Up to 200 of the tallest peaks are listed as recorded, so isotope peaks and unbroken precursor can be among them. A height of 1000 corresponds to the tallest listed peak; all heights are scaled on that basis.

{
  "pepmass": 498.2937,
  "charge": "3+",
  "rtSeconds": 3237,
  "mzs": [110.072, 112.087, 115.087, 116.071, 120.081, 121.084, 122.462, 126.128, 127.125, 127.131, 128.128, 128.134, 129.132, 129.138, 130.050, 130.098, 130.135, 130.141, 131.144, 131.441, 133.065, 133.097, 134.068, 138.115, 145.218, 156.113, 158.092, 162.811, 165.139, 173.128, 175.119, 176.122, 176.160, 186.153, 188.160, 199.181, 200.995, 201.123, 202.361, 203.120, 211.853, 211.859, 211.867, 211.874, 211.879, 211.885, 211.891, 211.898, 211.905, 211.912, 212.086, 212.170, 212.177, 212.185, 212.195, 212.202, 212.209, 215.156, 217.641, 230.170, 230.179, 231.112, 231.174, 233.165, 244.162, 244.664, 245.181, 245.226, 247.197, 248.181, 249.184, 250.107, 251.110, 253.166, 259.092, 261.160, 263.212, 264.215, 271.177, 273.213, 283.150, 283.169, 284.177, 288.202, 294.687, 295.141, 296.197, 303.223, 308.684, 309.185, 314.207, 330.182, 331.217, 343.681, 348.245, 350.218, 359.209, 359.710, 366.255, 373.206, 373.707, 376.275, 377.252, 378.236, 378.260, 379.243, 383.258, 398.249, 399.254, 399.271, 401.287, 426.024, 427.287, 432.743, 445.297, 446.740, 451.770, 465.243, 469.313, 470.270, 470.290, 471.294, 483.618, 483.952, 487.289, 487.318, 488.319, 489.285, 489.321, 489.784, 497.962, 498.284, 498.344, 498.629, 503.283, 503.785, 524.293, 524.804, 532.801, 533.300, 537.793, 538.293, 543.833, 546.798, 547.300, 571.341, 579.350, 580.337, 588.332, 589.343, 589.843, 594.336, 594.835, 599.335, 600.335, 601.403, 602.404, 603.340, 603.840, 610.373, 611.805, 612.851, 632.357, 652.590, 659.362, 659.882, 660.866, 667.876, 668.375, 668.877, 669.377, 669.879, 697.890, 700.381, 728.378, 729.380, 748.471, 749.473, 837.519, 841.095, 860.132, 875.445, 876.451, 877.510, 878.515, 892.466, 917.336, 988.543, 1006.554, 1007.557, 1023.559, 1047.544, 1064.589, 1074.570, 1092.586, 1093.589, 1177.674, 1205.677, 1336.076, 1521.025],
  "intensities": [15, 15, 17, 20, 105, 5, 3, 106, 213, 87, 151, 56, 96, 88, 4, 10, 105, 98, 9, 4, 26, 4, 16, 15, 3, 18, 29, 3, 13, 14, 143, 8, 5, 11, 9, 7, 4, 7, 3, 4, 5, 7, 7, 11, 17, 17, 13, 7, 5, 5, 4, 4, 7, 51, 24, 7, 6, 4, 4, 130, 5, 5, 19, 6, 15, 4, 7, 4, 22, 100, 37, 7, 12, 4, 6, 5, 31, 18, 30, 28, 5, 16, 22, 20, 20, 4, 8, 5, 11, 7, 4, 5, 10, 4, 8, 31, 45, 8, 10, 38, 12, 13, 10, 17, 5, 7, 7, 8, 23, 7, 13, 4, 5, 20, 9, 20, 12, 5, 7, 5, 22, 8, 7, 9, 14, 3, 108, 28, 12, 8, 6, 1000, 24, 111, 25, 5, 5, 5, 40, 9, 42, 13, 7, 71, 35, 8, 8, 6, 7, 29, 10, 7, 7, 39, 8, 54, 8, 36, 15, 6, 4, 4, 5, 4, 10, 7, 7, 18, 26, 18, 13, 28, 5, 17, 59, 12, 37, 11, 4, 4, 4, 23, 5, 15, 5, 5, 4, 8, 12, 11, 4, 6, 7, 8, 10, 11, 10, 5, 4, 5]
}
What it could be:
  (tmt)-TREEFLSLIR 0.99
Mods: a TMT 6/10/11-plex tag on the N-terminus | Formula: C64[13C]4H114N17[15N]O19 | Monoisotopic mass: 1491.8612 Da | Precursor error: -1.3 ppm | Cleavages seen: 9 of 9 | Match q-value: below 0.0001 | From protein: GTP cyclohydrolase 1 (folE, Q54769) | Protein positions: 197-206 | Neutral mass: 1491.859 Da
Marked peaks:
mz,ion
127.125,reporter
128.128,reporter
175.119,y1
230.170,tag ion
488.319,y4
126.128,reporter
130.135,reporter
120.081,imm(F)
130.141,reporter
129.132,reporter
129.138,reporter
127.131,reporter
546.798,b7++
728.378,b4-NH3
128.134,reporter
601.403,y5
537.793,b7-H2O++
599.335,b3-NH3
373.206,b4++
748.471,y6
603.340,b8++
547.300,b7++ M+1
271.177,y2-NH3
158.092,y1-NH3
503.283,b6++
875.445,b5-NH3
470.290,b2-NH3
446.740,b5++
288.202,y2
231.174,tag ion M+1
112.087,imm(R-NH3)
244.162,b2++
603.840,b8++ M+1
877.510,y7
173.128,LS-CO internal
401.287,y3
538.293,b7-H2O++ M+1
489.321,y4 M+1
729.380,b4-NH3 M+1
373.707,b4++ M+1
1006.554,y8
1007.557,y8 M+1
749.473,y6 M+1
1093.589,b7 M+1
308.684,b3++
1177.674,a8
1092.586,b7
331.217,b1
131.144,reporter
176.122,y1 M+1
1074.570,b7-H2O
471.294,b2-NH3 M+1
602.404,y5 M+1
600.335,b3-NH3 M+1
296.197,LSL-H2O internal
594.835,b8-H2O++ M+1
201.123,LS internal
1064.589,a7
594.336,b8-H2O++
309.185,b3++ M+1
469.313,b2-H2O
659.882,b9++
233.165,FL-CO internal
259.092,EE internal
892.466,b5
503.785,b6++ M+1
878.515,y7 M+1
1205.677,b8
876.451,b5-NH3 M+1
303.223,a1
121.084,imm(F) M+1
261.160,FL internal
244.664,b2++ M+1
314.207,LSL internal
487.318,b2

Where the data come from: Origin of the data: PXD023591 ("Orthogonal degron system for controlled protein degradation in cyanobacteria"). The sample was sourced from Synechococcus elongatus PCC 7942 = FACHB-805. Sample conditions: strain: PCC 7942; method: TMT labelling, nanoLC-MS/MS Q Exactive HF-X, HCD DDA; mixed conditions: uninduced, 2 h induced, 4 h induced degron system (3 replicates each). Peptides were generated by digestion with trypsin.